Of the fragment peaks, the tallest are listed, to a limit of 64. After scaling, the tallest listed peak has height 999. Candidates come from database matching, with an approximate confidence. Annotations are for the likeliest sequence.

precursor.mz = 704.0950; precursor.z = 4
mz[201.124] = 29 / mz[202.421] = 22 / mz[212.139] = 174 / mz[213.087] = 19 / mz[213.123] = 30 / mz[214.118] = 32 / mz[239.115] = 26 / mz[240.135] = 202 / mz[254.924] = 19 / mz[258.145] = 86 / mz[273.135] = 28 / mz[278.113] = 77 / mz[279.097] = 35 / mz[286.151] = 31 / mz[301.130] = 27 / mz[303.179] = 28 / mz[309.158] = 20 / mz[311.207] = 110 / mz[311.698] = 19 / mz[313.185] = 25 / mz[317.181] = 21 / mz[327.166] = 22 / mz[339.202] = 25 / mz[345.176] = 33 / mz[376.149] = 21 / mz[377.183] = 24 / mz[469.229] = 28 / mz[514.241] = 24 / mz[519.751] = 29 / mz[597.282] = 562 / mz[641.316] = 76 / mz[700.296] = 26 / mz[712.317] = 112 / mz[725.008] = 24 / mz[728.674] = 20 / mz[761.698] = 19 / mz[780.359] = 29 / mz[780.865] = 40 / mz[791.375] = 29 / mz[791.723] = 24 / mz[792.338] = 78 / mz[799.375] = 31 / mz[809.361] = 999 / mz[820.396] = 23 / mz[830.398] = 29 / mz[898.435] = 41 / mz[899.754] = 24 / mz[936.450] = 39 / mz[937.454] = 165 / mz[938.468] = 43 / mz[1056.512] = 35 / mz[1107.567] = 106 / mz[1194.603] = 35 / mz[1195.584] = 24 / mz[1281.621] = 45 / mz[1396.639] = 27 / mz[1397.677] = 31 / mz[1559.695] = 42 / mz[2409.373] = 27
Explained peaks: 303.18 -> y2, 597.28 -> y4, 712.32 -> y5, 809.36 -> y6, 937.45 -> y7, 469.23 -> y7 2+, 1107.57 -> y9, 1194.60 -> y10, 1281.62 -> y11, 641.32 -> y11 2+, 1396.64 -> y12, 1559.70 -> y13, 780.36 -> y13 2+, 936.45 -> y16 2+, 258.15 -> b3, 1056.51 -> b10, 286.15 -> y2-NH3, 792.34 -> y6-NH3, 240.14 -> b3-H2O, 339.20 -> b4-H2O, 519.75 -> b10-H2O 2+, 201.12 -> int TV, 213.09 -> int PD, 214.12 -> int NV, 239.12 -> int TH, 273.14 -> int HY-CO, 278.11 -> int YN, 279.10 -> int YD, 301.13 -> int HY, 313.19 -> int NVV, 345.18 -> int GTVS, 376.15 -> int PDY, 377.18 -> int YNV, 514.24 -> int HYNV, 780.87 -> y13 2+ iso1
What it could be:
1) VGTVSPTHYNVVYDSSGLKPDYMQR, probability 99%
Mods: none
Molecular formula: C124H189N33O40S
Calculated monoisotopic mass: 2812.3490 Da
Precursor mass error: +0.7 ppm
Intensity explained: 79%
Cleavages seen: 13 of 24
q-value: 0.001
Protein match: Piwi-like protein 1 (XELAEV_18014073mg, A0A974DSV2)
Location: 797-821
Species: Xenopus laevis
Neutral mass: 2812.351 Da

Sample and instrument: Species: Xenopus laevis. Conditions of this sample: material: oocyte lysate, cross-linked, size-exclusion void-volume fractions; time: stage II oocyte. Digestion protease: trypsin. Instrument used: Q Exactive.